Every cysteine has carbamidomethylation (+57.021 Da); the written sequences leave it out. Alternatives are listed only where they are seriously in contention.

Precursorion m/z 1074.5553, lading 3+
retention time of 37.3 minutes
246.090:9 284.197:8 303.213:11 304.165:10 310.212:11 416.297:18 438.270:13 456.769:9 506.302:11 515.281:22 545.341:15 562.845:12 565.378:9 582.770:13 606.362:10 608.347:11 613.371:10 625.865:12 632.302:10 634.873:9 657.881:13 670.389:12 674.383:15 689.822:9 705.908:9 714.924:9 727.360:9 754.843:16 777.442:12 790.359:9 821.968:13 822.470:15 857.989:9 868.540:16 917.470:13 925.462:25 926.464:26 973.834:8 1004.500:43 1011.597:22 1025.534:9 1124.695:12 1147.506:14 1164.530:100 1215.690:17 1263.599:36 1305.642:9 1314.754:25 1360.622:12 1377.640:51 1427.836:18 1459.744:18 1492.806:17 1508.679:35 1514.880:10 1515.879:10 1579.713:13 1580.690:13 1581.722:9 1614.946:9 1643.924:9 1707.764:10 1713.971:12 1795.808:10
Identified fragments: 303.213 (y2 +KR), 416.297 (y3 +L), 545.341 (y4 +E), 674.383 (y5 +E), 917.470 (y7 +NE), 1004.500 (y8 +S), 1164.530 (y9 +C), 582.770 (y9^2), 1263.599 (y10 +V), 632.302 (y10^2), 1377.640 (y11 +N), 1508.679 (y12 +M), 754.843 (y12^2), 1579.713 (y13 +A), 790.359 (y13^2), 1707.764 (y15 +GA), 1459.744 (y26^2), 304.165 (b3 +VGF), 613.371 (b6 +PVL), 868.540 (b8 +VR), 1215.690 (b11 +PSY), 608.347 (b11^2), 1314.754 (b12 +V), 657.881 (b12^2), 1427.836 (b13 +L), 1514.880 (b14 +S), 821.968 (b16^2 +GA), 1713.971 (b17 +A), 1147.506 (y9-NH3), 1360.622 (y11-NH3), 705.908 (b13-NH3^2), 777.442 (b15-H2O^2), 246.090 (int(MN)), 310.212 (int(PVL)), 565.378 (int(PVLVR)), 822.470 (b16^2+i), 1515.879 (b14+i)
First choice: VGFPVLVRPSYVLSGAAMNVCSNEEELKR (99%)
PTMs: only the fixed ones
Error: +2.1 ppm
Explained intensity: 67%
Cleavages seen: 18 of 28

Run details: Enzyme: trypsin. The fragmentation method was HCD, and the measurements were made on Q Exactive.